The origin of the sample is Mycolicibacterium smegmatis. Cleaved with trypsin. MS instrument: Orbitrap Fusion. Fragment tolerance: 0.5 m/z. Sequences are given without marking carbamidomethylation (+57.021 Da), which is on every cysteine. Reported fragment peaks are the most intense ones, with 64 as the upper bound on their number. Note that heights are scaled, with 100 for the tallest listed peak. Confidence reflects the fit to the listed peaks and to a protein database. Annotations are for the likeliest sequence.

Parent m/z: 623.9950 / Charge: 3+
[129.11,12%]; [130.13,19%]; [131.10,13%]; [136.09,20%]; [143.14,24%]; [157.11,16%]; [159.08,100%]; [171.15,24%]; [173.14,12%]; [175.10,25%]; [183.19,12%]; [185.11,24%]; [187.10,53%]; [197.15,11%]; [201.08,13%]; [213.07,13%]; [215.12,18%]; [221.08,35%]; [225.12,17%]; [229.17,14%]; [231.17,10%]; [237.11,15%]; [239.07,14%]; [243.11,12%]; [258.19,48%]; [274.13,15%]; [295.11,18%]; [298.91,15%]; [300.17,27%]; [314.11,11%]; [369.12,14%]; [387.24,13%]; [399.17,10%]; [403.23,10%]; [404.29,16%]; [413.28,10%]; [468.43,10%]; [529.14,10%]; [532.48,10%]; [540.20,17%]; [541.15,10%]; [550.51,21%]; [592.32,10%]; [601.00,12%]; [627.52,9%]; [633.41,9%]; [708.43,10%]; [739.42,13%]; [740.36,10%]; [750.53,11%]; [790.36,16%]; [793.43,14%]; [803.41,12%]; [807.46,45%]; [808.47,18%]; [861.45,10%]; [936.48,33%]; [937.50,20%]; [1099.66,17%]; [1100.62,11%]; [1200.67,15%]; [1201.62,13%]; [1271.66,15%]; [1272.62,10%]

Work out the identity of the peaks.
imm Y 136.09 | y1-H2O 157.11 | a2 159.08 | y1 175.10 | b2 187.10 | b3 258.19 | y3 403.23 | y7^2 404.29 | b10^2 532.48 | y4 540.20 | y9^2 550.51 | y10^2 601.00 | y6 750.53 | y7 807.46 | y7+i 808.47 | y8 936.48 | y8+i 937.50 | y9 1099.66 | y9+i 1100.62 | y10 1200.67 | y10+i 1201.62 | y11 1271.66 | y11+i 1272.62

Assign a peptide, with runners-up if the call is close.
SVAVEIATYEGPIHLDR, 99%

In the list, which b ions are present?
b2, b3 and b10.

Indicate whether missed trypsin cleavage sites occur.
None were missed.

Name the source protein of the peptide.
Swt1-like HEPN domain-containing protein (MSMEI_1212, I7FFP8), residues 239 to 255; number of other genes with the same peptide: 1.